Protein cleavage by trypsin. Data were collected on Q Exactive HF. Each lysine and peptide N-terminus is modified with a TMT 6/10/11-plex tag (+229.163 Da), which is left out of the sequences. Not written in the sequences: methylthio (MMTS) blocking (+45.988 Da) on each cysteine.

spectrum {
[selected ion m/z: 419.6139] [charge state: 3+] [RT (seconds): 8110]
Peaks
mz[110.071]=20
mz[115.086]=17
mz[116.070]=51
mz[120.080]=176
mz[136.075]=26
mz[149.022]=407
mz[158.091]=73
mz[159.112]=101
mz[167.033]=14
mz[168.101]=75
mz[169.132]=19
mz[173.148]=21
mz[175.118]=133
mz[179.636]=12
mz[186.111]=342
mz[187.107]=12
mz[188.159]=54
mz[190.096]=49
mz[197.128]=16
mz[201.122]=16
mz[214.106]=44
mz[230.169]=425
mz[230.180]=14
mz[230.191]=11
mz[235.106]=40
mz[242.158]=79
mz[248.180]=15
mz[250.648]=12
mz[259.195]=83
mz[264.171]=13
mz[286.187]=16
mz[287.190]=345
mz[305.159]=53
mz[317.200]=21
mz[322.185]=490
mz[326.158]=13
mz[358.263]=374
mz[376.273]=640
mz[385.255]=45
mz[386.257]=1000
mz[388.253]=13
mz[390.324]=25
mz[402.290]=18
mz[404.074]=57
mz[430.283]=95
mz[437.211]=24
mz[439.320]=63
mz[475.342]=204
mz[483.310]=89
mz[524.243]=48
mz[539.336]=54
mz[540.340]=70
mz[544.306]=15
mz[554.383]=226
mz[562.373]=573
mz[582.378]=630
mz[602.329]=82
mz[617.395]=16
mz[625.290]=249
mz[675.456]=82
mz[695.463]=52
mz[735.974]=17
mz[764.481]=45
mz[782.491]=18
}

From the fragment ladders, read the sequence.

Precursor m/z 419.6139 at 3+ works out to 1255.820 Da neutral mass.

Reading the y ions from the C-terminus, with water plus a proton (19.018) as the start:
y1 376.273: +357.255 = K(+229.16)
y2 475.342: +99.069 = V
y3 562.373: +87.031 = S
y4 675.456: +113.083 = L/I
Taking the last y ion from MH+ leaves 581.37 = residues left unassigned

b series read N-terminus first; origin at a proton (1.007):
b1 287.190: +286.183 = G with the terminal +229.16
b2 386.257: +99.067 = V
b3 483.310: +97.053 = P
b4 582.378: +99.068 = V
b5 695.463: +113.085 = L/I
b6 782.491: +87.028 = S
Beyond the last b ion, up to the whole peptide (MH+, less water): 456.33 = a gap that could be K(+229.16) + V

The peptide GVPVISVK is the match, with a theoretical mass of 1255.827 Da. Caveat: nothing in these steps tells L from I.

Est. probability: 99%
Peaks accounted for: 159.112 (int. SV-CO) | 169.132 (int. VP-CO) | 187.107 (int. SV) | 197.128 (int. VP) | 201.122 (int. IS) | 230.169 (cleaved tag) | 259.195 (a1) | 287.190 (b1) | 358.263 (a2) | 376.273 (y1) | 386.257 (b2) | 475.342 (y2) | 483.310 (b3) | 554.383 (a4) | 562.373 (y3) | 582.378 (b4) | 675.456 (y4) | 695.463 (b5) | 764.481 (b6-H2O) | 782.491 (b6)